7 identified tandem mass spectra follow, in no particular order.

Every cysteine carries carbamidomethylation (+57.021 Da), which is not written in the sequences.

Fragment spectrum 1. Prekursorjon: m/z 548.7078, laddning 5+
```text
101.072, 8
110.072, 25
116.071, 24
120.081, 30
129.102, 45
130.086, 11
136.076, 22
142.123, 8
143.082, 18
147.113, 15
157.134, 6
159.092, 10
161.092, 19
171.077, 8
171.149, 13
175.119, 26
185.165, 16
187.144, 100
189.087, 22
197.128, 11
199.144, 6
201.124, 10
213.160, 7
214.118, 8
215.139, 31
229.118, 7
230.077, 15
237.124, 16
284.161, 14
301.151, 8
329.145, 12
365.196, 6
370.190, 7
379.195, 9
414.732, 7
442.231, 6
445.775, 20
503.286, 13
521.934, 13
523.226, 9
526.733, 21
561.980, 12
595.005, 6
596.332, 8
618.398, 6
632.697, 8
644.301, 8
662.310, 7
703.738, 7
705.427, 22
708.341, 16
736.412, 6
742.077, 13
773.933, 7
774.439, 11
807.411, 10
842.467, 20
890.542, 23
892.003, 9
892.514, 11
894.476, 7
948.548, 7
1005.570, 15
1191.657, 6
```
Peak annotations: {"y1 +R": 175.119, "y5": 618.398, "y6 +S": 705.427, "y8 +GK": 890.542, "y8^2+": 445.775, "y9 +D": 1005.570, "y9^2+": 503.286, "y10 +W": 1191.657, "y10^2+": 596.332, "y13^2+ +VQK": 773.933, "y14^2+ +H": 842.467, "y14^3+": 561.980, "y15^2+ +V": 892.003, "y15^3+": 595.005, "y16^2+ +L": 948.548, "y16^3+": 632.697, "y19^3+ +GGV": 703.738, "y20^3+ +D": 742.077, "b2 +ST": 189.087, "b2-H2O": 171.077, "b3-H2O": 284.161, "a2": 161.092, "internal GGV": 214.118, "internal DGG": 230.077, "internal DGK": 301.151, "internal DGGV": 329.145, "internal HVQ": 365.196, "immonium Q": 101.072, "immonium H": 110.072, "immonium W": 159.092, "y13^2+ isotope": 774.439}
Possible peptides:
1. STITLDGGVLVHVQKWDGKSTTIKR, 0.99
Calculated monoisotopic mass: 2738.5079 Da
Error: -1.9 ppm
Protein's organism: Homo sapiens

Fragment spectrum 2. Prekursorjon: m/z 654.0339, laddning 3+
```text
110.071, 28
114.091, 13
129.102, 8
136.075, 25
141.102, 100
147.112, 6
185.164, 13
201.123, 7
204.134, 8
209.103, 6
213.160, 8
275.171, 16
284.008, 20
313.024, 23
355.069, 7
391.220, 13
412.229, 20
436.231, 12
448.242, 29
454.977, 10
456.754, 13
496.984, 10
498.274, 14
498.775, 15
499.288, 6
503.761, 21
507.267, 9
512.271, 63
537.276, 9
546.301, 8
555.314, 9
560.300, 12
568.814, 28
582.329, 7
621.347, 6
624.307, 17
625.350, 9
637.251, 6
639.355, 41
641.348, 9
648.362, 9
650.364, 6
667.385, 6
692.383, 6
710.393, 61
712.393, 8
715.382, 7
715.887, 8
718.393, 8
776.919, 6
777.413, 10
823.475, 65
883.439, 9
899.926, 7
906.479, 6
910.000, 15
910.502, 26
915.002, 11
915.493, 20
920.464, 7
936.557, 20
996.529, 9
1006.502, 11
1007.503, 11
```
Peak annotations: {"y1 +K": 147.112, "y2 +G": 204.134, "y3 +A": 275.171, "y4 +H": 412.229, "y6 +GL": 582.329, "y7 +G": 639.355, "y8 +A": 710.393, "y9 +L": 823.475, "y10 +L": 936.557, "y14^2+": 715.382, "y17^2+ +LYL": 910.000, "b13^2+": 718.393, "y1-H2O": 129.102, "b5-H2O": 650.364, "b8-H2O": 1006.502, "b8-H2O^2+": 503.761, "b9-H2O^2+": 560.300, "a1": 114.091, "immonium H": 110.071, "immonium Y": 136.075, "y14^2+ isotope": 715.887, "y17^2+ isotope": 910.502, "b8-H2O isotope": 1007.503}
Possible peptides:
1. [Acetyl]-VLYLHNNQLLAGGLHAGK, 0.90
Calculated monoisotopic mass: 1959.0690 Da
Error: +5.5 ppm
Protein's organism: Homo sapiens

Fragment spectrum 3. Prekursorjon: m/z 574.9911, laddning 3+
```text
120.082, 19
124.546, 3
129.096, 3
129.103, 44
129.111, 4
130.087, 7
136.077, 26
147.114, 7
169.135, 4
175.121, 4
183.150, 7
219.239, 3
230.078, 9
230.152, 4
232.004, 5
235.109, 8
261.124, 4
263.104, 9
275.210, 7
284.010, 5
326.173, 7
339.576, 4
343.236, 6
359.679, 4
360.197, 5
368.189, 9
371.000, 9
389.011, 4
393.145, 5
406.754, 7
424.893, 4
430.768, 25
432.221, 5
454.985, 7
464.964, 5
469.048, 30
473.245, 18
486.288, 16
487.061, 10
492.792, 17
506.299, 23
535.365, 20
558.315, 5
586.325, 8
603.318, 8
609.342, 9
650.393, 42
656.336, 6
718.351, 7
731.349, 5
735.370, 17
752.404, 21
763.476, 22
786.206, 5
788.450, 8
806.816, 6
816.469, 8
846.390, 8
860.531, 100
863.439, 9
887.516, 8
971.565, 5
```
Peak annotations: {"y1 +K": 147.114, "y2 +K": 275.210, "y4 +FL": 535.365, "y5 +D": 650.393, "y6 +I": 763.476, "y7 +P": 860.531, "y7^2+": 430.768, "y10^2+ +NN[Deamidated]Q": 609.342, "b2 +KT": 230.152, "b3 +L": 343.236, "b4 +Y": 506.299, "b6 +NN[Deamidated]": 735.370, "b6^2+": 368.189, "b7 +Q": 863.439, "b7^2+": 432.221, "y1-H2O": 129.103, "y1-NH3": 130.087, "y8-NH3": 971.565, "y8-NH3^2+": 486.288, "b5-NH3": 603.318, "b6-NH3": 718.351, "b6-NH3^2+": 359.679, "b7-NH3": 846.390, "internal NN[Deamidated]": 230.078, "internal DF-CO": 235.109, "internal DF": 263.104, "internal PID": 326.173, "internal YNN[Deamidated]": 393.145, "internal PIDF": 473.245, "internal PIDFL": 586.325, "immonium F": 120.082, "immonium Y": 136.077}
Possible peptides:
1. KTLYNN[Deamidated]QPIDFLKK, 0.85
2. KTLYN[Deamidated]NQPIDFLKK, 0.15
Calculated monoisotopic mass: 1721.9352 Da
Error: +9.4 ppm
Protein's organism: Homo sapiens

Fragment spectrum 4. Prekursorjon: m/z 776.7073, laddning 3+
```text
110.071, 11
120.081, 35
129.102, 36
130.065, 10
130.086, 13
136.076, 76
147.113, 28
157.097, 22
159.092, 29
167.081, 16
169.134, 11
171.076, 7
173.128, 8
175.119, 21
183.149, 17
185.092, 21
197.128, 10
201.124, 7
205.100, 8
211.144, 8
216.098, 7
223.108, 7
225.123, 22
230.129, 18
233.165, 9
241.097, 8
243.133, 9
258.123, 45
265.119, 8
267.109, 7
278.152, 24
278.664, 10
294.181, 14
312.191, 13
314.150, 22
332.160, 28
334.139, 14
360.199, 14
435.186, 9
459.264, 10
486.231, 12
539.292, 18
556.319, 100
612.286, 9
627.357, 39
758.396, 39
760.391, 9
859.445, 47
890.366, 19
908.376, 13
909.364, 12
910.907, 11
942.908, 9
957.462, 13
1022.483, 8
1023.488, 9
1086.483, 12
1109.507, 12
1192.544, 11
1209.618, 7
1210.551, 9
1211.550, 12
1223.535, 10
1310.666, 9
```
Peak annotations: {"y1 +R": 175.119, "y3 +AN": 360.199, "y4 +V": 459.264, "y5 +P": 556.319, "y5^2+": 278.664, "y6 +A": 627.357, "y7 +M": 758.396, "y8 +T": 859.445, "b2 +WA": 258.123, "b4 +LD": 486.231, "b8": 908.376, "y5-NH3": 539.292, "b8-H2O": 890.366, "a2": 230.129, "internal SP-CO": 157.097, "internal SP-H2O": 167.081, "internal PV-CO": 169.134, "internal PI-CO": 183.149, "internal SP": 185.092, "internal PV": 197.128, "internal PI": 211.144, "internal YT": 265.119, "internal PIT-H2O": 294.181, "internal PIT": 312.191, "immonium Y": 136.076, "immonium W": 159.092}
Possible peptides:
1. WALDN[Deamidated]GYSPITSYTMAPVANR, 0.98
Calculated monoisotopic mass: 2327.0892 Da
Error: +4.7 ppm
Protein's organism: Homo sapiens

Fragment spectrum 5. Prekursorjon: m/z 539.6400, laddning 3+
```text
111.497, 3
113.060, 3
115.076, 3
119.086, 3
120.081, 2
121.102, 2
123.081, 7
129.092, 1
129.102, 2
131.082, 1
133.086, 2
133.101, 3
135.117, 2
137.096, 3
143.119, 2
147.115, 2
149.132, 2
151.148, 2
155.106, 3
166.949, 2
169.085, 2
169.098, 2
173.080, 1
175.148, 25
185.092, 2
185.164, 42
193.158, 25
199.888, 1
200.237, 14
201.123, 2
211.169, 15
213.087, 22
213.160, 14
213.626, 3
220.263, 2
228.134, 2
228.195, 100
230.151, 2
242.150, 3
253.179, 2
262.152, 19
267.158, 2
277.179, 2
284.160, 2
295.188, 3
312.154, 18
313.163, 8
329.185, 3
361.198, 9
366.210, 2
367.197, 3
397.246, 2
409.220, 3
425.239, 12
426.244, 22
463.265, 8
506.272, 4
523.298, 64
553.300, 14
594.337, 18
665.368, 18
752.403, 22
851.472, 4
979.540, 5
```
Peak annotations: {"y4": 426.244, "y4^2+": 213.626, "y5 +P": 523.298, "y5^2+": 262.152, "y6 +A": 594.337, "y7 +A": 665.368, "y8 +S": 752.403, "y9 +V": 851.472, "y10 +Q": 979.540, "b2 +VL": 213.160, "b4 +PD": 425.239, "y4-NH3": 409.220, "y5-NH3": 506.272, "a2": 185.164, "a4": 397.246, "internal AP": 169.098, "internal PD-CO": 185.092, "internal PD": 213.087, "internal QV": 228.134, "internal LQ": 242.150, "internal PDV": 312.154, "internal PDVLQ": 553.300}
Possible peptides:
1. VLPDVLQVSAAPPGPR isolated at M+1, 0.85
2. other, 0.15
Calculated monoisotopic mass: 1614.9093 Da
Protein's organism: Homo sapiens

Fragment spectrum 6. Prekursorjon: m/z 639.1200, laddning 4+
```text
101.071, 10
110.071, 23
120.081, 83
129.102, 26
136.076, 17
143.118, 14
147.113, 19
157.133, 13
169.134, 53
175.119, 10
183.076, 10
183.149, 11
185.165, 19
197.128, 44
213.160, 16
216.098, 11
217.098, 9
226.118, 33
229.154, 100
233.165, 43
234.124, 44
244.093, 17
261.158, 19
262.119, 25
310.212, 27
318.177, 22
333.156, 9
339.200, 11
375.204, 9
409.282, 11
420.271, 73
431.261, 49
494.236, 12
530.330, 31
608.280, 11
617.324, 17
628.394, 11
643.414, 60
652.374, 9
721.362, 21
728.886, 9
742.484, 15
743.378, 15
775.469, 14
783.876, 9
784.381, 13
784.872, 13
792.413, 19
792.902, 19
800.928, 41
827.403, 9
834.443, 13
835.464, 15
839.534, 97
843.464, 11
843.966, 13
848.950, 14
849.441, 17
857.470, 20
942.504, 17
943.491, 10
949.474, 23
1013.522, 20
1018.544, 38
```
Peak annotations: {"y1 +K": 147.113, "y2 +N": 261.158, "y3 +G": 318.177, "y4 +L": 431.261, "y5 +V": 530.330, "y6 +L": 643.414, "y7 +V": 742.484, "y8 +P": 839.534, "y8^2+": 420.271, "b2 +NE": 244.093, "b4 +LH": 494.236, "b5 +N": 608.280, "b6 +L": 721.362, "b7 +L": 834.443, "b8 +D": 949.474, "b14^2+": 800.928, "b15^2+ +I": 857.470, "y1-H2O": 129.102, "b14-NH3^2+": 792.413, "b15-NH3^2+": 848.950, "a2": 216.098, "internal IPV": 310.212, "internal PQL": 339.200, "internal PVLV": 409.282, "immonium Q": 101.071, "immonium H": 110.071}
Possible peptides:
1. NELHNLLDKPQLQGIPVLVLGNK isolated at M+1, 0.90
Calculated monoisotopic mass: 2551.4486 Da

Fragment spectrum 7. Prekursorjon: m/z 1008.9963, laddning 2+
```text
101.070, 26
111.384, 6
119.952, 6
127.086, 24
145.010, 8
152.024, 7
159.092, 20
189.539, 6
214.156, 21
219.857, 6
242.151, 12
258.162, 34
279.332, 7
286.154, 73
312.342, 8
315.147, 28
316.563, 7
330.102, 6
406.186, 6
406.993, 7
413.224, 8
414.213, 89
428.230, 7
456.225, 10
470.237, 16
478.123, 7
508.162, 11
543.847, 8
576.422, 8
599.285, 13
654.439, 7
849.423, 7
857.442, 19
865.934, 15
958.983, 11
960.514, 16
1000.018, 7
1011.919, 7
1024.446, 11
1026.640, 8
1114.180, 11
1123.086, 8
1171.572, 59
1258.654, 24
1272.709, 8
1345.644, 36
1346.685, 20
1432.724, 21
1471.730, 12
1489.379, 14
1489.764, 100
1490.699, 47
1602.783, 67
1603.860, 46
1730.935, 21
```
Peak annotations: {"y4": 470.237, "y5 +E": 599.285, "y10": 1171.572, "y12 +SS": 1345.644, "y15 +LGS": 1602.783, "y16^2+ +Q": 865.934, "b2 +VW": 286.154, "b3 +Q": 414.213, "a2": 258.162, "internal WQL": 428.230, "immonium Q": 101.070, "immonium W": 159.092}
Possible peptides:
1. VWQLGSSSPNFTLEGHEK isolated at M+1, 0.90
Calculated monoisotopic mass: 2014.9749 Da
Protein's organism: Homo sapiens

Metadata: Organism: Homo sapiens. Digestion protease: trypsin. The fragmentation method was HCD.